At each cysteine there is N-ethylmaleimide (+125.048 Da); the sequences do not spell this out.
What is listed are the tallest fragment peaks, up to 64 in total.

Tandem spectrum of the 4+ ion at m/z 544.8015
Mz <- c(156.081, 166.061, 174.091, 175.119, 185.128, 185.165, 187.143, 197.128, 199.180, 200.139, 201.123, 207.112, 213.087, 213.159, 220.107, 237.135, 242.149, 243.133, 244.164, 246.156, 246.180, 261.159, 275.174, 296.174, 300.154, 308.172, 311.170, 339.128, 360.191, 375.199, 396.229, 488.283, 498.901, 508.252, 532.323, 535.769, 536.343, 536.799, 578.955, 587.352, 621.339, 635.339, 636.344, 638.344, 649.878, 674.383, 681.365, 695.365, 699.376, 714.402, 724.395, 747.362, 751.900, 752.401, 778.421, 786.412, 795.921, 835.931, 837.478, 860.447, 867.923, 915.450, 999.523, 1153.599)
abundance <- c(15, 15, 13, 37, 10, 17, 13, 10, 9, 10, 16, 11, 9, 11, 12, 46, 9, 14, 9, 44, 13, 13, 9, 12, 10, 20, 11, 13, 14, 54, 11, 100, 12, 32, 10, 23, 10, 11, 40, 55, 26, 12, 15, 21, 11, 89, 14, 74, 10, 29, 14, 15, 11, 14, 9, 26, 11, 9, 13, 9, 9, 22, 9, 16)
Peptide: VHAAELQELRQNLSVLEAR
Reliability: 99%
Runners-up: none close
Precursor mass error: +0.4 ppm
Explained intensity: 57%
Bond coverage: 14 of 18
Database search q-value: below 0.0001
Protein match: Aluminum tubes, isoform G (alt, Q960Y8)
Location: 534-552
Stretches of unproven order: V1-H2, A4-E5, L9-Q11
Annotation:
mz,ion
488.283,y4+
674.383,y6+
695.365,b12++
587.352,y5+
375.199,y3+
237.135,b2+
246.156,y2+
175.119,y1+
508.252,b5+
714.402,y12++
621.339,b6+
786.412,b14-H2O++
638.344,b11++
308.172,b3+
185.165,internal-VL-CO
201.123,internal-LS
243.133,internal-EL
649.878,y11++
213.159,internal-VL
311.170,b6++
242.149,internal-LQ

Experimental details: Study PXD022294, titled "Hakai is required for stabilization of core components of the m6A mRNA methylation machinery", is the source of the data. The sample material stems from Drosophila melanogaster. enzyme=trypsin. Instrument: Q Exactive Plus; fragmentation: HCD.